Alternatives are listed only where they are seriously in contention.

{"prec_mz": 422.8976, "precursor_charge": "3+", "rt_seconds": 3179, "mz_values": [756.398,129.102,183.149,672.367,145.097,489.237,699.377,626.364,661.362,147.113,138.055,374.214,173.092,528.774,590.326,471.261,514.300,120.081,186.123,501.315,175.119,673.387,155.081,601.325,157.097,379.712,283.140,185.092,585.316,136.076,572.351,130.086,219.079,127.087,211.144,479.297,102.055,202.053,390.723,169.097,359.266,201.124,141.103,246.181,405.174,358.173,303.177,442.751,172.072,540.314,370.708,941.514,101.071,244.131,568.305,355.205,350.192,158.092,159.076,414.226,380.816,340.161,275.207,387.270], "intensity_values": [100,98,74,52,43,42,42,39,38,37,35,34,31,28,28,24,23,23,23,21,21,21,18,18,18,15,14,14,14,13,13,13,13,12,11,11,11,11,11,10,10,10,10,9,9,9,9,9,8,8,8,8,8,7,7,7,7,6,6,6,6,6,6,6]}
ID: PIDGKGPIDAAGR (0.99)
PTMs: none
Matched intensity: 35%
Organism: Saccharomyces cerevisiae
Precursor neutral mass: 1265.671 Da
Cleavage: one end was not made by the enzyme
Labelled peaks:
175.119,y1
303.177,y3
374.214,y4
489.237,y5
699.377,y7
350.192,y7^2+
756.398,y8
442.751,y9^2+
941.514,y10
471.261,y10^2+
528.774,y11^2+
585.316,y12^2+
211.144,b2
568.305,b6
158.092,y1-17
183.149,a2
540.314,a6
358.173,int. DGKG

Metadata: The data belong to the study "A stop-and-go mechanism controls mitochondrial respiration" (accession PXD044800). The sample was obtained from Saccharomyces cerevisiae. The sample: material: mitochondria. Peptides were generated by digestion with trypsin. Spectra from Orbitrap Exploris 480.